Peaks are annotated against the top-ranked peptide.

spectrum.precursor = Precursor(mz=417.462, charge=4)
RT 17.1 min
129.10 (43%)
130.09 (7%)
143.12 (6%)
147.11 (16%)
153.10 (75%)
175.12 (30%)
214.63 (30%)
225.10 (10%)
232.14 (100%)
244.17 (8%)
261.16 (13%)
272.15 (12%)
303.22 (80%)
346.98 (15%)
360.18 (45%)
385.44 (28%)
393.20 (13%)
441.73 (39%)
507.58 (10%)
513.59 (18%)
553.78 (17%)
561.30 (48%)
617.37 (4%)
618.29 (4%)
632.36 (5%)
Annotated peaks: 129.10 is y1-H2O+, 130.09 is y1-NH3+, 147.11 is y1+, 272.15 is y4-H2O++, 303.22 is y2+, 393.20 is y6++, 441.73 is b7++, 507.58 is b12+++, 553.78 is b9++, 561.30 is y4+, 618.29 is b10++
Possible sequences:
- EDRIPRDSHEERK (confidence 90%)
Mods: none
Molecular formula: C67H111N25O25
Cleavages seen: 5 of 12
Organism: Mus musculus
Neutral mass: 1665.819 Da
Order not fixed by the main ion series: E1-D7, S8-H9

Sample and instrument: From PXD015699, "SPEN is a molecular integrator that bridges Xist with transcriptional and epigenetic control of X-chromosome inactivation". Source organism: Mus musculus. Sample conditions: material: nuclear extract; extract: GFP-trap immunoprecipitate. The proteins underwent trypsin digestion. Fragmentation by HCD; spectra measured on Q Exactive HF-X.